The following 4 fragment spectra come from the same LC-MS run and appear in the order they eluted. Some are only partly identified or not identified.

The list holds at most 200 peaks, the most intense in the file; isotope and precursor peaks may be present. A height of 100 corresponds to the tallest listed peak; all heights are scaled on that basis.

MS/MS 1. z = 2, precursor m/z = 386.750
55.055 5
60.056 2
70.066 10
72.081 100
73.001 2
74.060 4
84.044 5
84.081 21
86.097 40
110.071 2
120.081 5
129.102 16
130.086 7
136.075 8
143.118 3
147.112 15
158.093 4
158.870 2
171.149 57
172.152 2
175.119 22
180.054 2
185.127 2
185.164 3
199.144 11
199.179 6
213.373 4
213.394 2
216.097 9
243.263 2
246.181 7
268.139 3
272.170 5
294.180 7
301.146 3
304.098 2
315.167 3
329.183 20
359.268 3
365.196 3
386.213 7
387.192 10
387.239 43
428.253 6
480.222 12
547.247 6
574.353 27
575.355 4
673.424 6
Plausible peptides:
1) VVTNLVK (75%)
Measured neutral mass: 771.485 Da
Annotated peaks:
imm. V: 72.081
imm. T: 74.060
imm. K-NH3: 84.081
imm. L/I: 86.097
y1-H2O+: 129.102
y1-NH3+: 130.086
y1+: 147.112
a2+: 171.149
a2+ 13C: 172.152
b2+: 199.144
int(TN): 216.097
y2+: 246.181
int(VTN): 315.167
int(TNL): 329.183
y3+: 359.268
int(VTNL): 428.253
y5+: 574.353
y5+ 13C: 575.355
y6+: 673.424

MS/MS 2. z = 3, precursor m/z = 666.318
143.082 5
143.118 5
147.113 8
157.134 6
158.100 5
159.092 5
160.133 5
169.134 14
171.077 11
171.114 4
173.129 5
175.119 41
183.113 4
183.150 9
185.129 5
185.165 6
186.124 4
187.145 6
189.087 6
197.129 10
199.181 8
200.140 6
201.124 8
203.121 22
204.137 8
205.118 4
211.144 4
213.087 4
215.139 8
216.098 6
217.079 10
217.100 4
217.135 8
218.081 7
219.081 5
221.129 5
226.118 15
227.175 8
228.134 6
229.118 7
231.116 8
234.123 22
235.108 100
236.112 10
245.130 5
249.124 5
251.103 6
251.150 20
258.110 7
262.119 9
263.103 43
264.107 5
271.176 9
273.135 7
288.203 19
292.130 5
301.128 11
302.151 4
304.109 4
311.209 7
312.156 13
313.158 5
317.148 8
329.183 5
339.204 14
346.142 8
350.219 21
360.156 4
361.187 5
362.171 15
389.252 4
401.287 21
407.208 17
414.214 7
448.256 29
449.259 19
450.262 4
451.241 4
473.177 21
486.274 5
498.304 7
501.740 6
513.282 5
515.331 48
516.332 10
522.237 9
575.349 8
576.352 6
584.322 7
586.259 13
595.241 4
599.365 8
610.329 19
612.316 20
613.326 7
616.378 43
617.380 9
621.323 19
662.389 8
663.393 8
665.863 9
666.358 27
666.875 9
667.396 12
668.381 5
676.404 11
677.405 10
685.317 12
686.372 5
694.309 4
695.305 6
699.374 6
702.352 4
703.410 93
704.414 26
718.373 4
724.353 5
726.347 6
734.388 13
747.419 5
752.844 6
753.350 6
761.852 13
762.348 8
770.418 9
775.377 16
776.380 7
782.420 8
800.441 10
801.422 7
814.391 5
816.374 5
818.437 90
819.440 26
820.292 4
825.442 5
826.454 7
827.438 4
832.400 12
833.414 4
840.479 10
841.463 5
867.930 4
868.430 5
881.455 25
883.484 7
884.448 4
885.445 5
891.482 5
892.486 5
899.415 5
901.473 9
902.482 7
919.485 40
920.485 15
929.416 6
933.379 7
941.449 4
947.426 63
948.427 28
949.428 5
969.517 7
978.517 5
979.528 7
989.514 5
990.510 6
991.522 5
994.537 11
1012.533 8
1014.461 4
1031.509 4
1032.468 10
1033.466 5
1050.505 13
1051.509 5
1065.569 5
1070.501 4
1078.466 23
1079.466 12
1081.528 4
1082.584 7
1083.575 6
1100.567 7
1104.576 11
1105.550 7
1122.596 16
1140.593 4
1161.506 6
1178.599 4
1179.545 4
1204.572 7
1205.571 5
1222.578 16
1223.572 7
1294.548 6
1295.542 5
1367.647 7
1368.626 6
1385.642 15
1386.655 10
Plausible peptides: unassigned
Measured neutral mass: 1995.932 Da

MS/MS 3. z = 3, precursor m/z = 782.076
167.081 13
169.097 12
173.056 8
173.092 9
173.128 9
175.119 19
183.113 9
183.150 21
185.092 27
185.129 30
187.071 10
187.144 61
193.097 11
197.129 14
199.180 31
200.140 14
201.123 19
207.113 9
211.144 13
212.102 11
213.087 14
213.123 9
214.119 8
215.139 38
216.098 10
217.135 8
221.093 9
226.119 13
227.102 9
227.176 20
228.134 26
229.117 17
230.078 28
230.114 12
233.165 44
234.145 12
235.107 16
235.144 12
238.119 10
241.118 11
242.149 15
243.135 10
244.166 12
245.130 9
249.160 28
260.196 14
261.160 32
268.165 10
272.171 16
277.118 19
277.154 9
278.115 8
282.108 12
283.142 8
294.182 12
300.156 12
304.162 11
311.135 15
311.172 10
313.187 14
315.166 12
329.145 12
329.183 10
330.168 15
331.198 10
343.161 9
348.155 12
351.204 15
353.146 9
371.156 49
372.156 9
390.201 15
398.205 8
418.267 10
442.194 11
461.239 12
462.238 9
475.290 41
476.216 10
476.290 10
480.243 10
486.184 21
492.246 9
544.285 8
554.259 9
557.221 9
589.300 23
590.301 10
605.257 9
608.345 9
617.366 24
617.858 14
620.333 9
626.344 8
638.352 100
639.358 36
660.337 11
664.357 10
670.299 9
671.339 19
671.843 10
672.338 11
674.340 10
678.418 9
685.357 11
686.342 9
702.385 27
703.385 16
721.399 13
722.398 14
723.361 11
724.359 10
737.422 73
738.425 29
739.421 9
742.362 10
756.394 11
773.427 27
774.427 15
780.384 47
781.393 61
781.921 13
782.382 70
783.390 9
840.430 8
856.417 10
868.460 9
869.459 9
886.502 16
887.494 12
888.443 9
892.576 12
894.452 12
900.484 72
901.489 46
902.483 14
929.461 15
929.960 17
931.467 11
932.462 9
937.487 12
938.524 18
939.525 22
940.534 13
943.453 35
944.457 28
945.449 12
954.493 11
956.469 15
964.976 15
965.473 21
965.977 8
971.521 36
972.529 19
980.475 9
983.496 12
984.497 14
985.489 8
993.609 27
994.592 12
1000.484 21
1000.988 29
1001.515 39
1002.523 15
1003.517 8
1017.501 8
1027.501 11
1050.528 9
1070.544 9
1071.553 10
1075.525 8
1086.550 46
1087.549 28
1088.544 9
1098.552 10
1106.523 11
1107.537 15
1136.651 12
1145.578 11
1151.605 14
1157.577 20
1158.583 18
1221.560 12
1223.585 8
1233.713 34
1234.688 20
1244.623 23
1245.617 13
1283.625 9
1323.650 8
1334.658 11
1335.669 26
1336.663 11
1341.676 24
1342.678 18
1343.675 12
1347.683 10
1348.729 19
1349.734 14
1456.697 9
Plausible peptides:
1) TAGIVM(ox)PFYNGREYGLGLTLR (75%)
Measured neutral mass: 2343.206 Da
Annotated peaks:
b2+: 173.092
y1+: 175.119
b3-H2O+: 212.102
b3+: 230.114
b6+: 589.300
b6+ 13C: 590.301
y11++: 617.858
b7+: 686.342
y13++: 756.394
y15-H2O++: 869.459
y16-NH3++: 943.453
y17++: 1001.515
y19++: 1086.550
y11+: 1234.688
b12+: 1323.650
y12+: 1348.729
y12+ 13C: 1349.734

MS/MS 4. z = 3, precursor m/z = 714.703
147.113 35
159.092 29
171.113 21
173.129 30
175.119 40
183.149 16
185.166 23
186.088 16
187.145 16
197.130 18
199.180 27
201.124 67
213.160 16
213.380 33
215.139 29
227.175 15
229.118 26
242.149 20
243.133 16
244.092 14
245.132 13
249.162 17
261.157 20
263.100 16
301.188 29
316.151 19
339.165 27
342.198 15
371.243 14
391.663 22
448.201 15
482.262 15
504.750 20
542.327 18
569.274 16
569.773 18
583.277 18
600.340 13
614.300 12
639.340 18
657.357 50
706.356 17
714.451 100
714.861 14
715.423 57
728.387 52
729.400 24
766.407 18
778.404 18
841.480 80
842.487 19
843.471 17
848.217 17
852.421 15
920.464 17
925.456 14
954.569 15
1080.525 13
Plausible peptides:
1) ELNAELDTNTSILADLQGPK (90%)
PTMs: none
Molecular formula: C91H152N24O35
Monoisotopic mass: 2141.0852 Da
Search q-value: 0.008
Measured neutral mass: 2141.087 Da
Annotated peaks:
y1+: 147.113
a2+: 215.139
b2+: 243.133
y3+: 301.188
b3-H2O+: 339.165
y5+: 542.327
y6-H2O+: 639.340
y6+: 657.357
y7+: 728.387
y8+: 841.480
y8+ 13C: 842.487
y9+: 954.569

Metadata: The origin of the sample is Maribacter sp. MAR_2009_72. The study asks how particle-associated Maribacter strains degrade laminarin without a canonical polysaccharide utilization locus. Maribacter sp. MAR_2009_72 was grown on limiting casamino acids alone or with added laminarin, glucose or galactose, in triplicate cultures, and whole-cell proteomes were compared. Cells pelleted, bead-beating lysis, short SDS-PAGE run, in-gel trypsin digestion, C18 desalting; EASY-nLC 1200 with self-packed C18 column, 85 min gradient, Q Exactive HF data-dependent top 15 acquisition, label-free quantification. Conditions of this sample: strain: MAR_2009_72 (DSM 29384); material: cells; medium: HaHa_100V with 0.3 g/L casamino acids; treatment: galactose; dose: 2 g/L; time: harvest at OD600 0.25. Proteins were digested with trypsin. The peptide ions were fragmented by HCD; the mass spectrometer was Q Exactive HF.